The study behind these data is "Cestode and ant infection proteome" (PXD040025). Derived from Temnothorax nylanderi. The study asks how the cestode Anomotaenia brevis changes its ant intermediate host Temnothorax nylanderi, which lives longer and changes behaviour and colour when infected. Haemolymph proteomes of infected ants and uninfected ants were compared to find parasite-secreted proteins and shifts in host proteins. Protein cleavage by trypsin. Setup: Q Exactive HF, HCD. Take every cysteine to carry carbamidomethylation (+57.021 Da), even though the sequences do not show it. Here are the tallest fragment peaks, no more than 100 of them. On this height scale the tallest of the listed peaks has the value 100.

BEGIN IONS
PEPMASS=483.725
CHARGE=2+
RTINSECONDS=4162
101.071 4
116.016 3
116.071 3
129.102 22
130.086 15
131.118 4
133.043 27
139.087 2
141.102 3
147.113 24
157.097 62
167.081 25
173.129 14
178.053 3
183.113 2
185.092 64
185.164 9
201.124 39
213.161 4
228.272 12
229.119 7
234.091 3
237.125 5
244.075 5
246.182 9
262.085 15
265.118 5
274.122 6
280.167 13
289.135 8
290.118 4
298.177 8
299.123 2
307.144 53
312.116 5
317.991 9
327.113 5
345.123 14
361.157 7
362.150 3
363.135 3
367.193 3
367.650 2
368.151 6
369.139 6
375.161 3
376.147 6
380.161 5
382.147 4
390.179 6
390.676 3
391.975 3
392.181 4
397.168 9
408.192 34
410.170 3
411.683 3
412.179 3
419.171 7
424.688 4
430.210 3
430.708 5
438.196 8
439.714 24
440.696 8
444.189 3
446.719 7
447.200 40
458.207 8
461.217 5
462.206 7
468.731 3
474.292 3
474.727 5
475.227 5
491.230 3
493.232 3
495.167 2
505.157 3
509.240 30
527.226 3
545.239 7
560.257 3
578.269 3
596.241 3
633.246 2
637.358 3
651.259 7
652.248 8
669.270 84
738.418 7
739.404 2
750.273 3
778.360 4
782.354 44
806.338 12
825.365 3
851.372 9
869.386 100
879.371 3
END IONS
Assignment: PSICTTCK
Confidence: 99%
Modified residues: only the fixed ones | Elemental formula: C38H67N11O14S2 | Peptide ends: one end was not made by the enzyme
Fragment ions: 147.113 (y1+) | 307.144 (y2+) | 408.192 (y3+) | 509.240 (y4+) | 669.270 (y5+) | 782.354 (y6+) | 869.386 (y7+) | 185.092 (b2+) | 298.177 (b3+) | 458.207 (b4+) | 129.102 (y1-H2O+) | 130.086 (y1-NH3+) | 289.135 (y2-H2O+) | 290.118 (y2-NH3+) | 390.179 (y3-H2O+) | 491.230 (y4-H2O+) | 651.259 (y5-H2O+) | 652.248 (y5-NH3+) | 851.372 (y7-H2O+) | 167.081 (b2-H2O+) | 280.167 (b3-H2O+) | 157.097 (a2+) | 430.210 (a4+) | 173.129 (int. SI-CO) | 183.113 (int. SI-H2O) | 201.124 (int. SI) | 234.091 (int. CT-CO) | 244.075 (int. CT-H2O) | 262.085 (int. CT) | 274.122 (int. IC) | 345.123 (int. CTT-H2O) | 361.157 (int. SIC) | 363.135 (int. CTT) | 133.043 (imm. C(cam))